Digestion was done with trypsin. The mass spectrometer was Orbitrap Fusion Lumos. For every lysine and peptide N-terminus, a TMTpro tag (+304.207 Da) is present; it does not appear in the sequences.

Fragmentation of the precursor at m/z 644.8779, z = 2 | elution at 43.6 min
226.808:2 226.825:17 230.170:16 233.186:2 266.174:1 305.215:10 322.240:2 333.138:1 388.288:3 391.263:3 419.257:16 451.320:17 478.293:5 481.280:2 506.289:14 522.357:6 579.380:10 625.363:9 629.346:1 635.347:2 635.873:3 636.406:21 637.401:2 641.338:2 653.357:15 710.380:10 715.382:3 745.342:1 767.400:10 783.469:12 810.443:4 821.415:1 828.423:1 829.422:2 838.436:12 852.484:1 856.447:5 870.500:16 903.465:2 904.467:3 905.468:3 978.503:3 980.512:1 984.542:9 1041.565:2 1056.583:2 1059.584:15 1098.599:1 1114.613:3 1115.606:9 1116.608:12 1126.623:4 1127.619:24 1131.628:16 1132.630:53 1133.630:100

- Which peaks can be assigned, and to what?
  451.32 -> y(1) | 522.36 -> y(2) | 579.38 -> y(3) | 783.47 -> y(5) | 870.50 -> y(6) | 419.26 -> b(1) | 506.29 -> b(2) | 653.36 -> b(3) | 710.38 -> b(4) | 767.40 -> b(5) | 838.44 -> b(6) | 852.48 -> y(6)-18 | 635.35 -> b(3)-18 | 821.42 -> b(6)-17 | 391.26 -> a(1) | 478.29 -> a(2) | 625.36 -> a(3) | 810.44 -> a(6) | 635.87 -> precursor-18^2 | 305.22 -> tag ion

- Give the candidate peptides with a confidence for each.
  NSFGGAK
Confidence in the match: firm